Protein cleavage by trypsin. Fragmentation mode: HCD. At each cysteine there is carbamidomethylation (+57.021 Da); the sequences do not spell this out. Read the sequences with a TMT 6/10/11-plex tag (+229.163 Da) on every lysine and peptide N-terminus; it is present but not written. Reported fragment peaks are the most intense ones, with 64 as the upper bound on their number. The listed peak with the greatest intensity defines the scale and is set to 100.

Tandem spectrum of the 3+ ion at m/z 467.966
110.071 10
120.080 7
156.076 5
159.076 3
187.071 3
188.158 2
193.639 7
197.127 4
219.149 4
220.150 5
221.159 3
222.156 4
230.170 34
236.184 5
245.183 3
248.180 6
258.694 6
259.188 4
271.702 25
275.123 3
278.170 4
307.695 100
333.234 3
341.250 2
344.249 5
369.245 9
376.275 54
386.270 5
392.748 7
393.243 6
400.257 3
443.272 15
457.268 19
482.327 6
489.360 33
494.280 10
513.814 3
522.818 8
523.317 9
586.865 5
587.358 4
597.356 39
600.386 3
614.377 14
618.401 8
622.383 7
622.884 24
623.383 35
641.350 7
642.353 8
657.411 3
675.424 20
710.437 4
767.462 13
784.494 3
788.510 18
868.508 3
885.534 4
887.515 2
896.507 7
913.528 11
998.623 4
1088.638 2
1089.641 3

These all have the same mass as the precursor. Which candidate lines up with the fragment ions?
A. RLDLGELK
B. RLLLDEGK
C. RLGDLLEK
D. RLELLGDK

A. Matching the b and y ions to the spectrum gives 15 for A, 4 for B, 7 for C and 4 for D.

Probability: 99%
Ion assignments:
int(GE-CO): 159.076
int(GE): 187.071
b1++: 193.639
whole tag: 230.170
y2++: 245.183
b3++: 307.695
y1: 376.275
b1: 386.270
b5++: 392.748
b6++: 457.268
b2-NH3: 482.327
y2: 489.360
b7++: 513.814
b3-NH3: 597.356
y3-H2O: 600.386
b3: 614.377
y3: 618.401
y4-H2O: 657.411
y4: 675.424
b4-NH3: 710.437
b5-NH3: 767.462
b5: 784.494
y5: 788.510
a6: 885.534
b6-NH3: 896.507
b6: 913.528